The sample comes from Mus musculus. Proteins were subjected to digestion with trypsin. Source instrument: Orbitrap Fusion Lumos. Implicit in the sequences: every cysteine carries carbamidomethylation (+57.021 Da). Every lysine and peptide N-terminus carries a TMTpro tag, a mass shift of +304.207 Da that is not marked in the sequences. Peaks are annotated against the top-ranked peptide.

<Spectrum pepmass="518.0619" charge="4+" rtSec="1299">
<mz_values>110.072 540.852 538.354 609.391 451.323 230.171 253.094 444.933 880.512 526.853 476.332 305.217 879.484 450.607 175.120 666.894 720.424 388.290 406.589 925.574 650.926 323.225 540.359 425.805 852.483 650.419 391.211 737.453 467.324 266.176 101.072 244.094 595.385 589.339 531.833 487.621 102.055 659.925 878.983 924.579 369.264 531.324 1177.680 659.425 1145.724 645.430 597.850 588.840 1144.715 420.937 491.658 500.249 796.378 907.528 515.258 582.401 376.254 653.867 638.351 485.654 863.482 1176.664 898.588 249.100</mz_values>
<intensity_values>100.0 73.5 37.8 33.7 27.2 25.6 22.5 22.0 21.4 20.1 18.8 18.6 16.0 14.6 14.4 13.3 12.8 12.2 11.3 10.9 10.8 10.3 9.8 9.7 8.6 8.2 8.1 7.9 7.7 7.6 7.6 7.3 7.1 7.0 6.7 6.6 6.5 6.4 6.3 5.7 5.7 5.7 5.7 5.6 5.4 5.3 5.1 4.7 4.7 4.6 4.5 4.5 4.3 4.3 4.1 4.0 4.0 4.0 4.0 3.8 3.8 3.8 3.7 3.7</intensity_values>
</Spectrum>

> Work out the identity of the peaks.
110.072 H immonium
540.852 b4++
538.354 y2
609.391 y3
451.323 y1
253.094 int(HD)
444.933 b6+++
476.332 b3++
305.217 cleaved tag
666.894 b6++
720.424 y4-NH3
406.589 b5+++
425.805 b2++
852.483 y5
737.453 y4
467.324 b3-H2O++
101.072 Q immonium
244.094 int(DQ)
487.621 b7+++
102.055 E immonium
369.264 b1++

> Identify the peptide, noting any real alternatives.
KLTEHDQASK
ID confidence: firm, 99%
Not ruled out: nothing close

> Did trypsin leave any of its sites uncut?
1 (after K1).

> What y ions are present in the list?
y1, y2, y3, y4 and y5.

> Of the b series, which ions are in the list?
b1, b2, b3, b4, b5, b6 and b7.